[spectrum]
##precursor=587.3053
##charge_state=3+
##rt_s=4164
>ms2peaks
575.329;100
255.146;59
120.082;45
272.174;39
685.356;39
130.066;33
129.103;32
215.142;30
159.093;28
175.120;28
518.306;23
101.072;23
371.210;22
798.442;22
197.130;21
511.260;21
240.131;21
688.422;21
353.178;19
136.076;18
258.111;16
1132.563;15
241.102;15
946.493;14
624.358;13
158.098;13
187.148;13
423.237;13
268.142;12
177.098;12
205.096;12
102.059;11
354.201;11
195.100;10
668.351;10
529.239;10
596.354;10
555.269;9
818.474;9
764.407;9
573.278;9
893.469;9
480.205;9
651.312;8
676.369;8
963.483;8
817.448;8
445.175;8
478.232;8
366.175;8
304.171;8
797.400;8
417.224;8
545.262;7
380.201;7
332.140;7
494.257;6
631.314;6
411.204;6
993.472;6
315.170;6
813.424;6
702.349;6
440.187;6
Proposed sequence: ELQEKWEEIGFVPR
Confidence: 99%
Other candidates: none
Molecular formula: C81H122N20O24; Error: -0.0 ppm; Matched intensity: 44%; Bond coverage: 8 of 13; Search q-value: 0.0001; Source protein: DNA repair ATPase (cgR_1776, A0AB72VBL6); Protein positions: 354-367; Taxon: Corynebacterium glutamicum; Order not shown by the fragments: E1-K5, F11-V12
Interpreted peaks: {"imm(Q)": 101.072, "imm(F)": 120.082, "imm(W)": 159.093, "y1": 175.120, "int GF": 205.096, "a2": 215.142, "y2-NH3": 255.146, "y2": 272.174, "b3-H2O": 353.178, "y4": 518.306, "y5": 575.329, "y6": 688.422, "y7": 817.448, "y8": 946.493, "y9": 1132.563}

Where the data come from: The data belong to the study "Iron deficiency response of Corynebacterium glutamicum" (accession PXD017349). Organism(s): Corynebacterium glutamicum ATCC 13032. The study examines how the soil bacterium Corynebacterium glutamicum adjusts its proteome to iron limitation during growth in glucose minimal medium. Wild-type cells were grown with regular (36 µM) or low (1 µM) iron in biological triplicates, with technical replicates, and harvested in late exponential phase. They were analysed by shotgun nanoLC-MS/MS and SWATH-MS quantification. Proteolysis was carried out with trypsin. Spectra were acquired on TripleTOF 6600.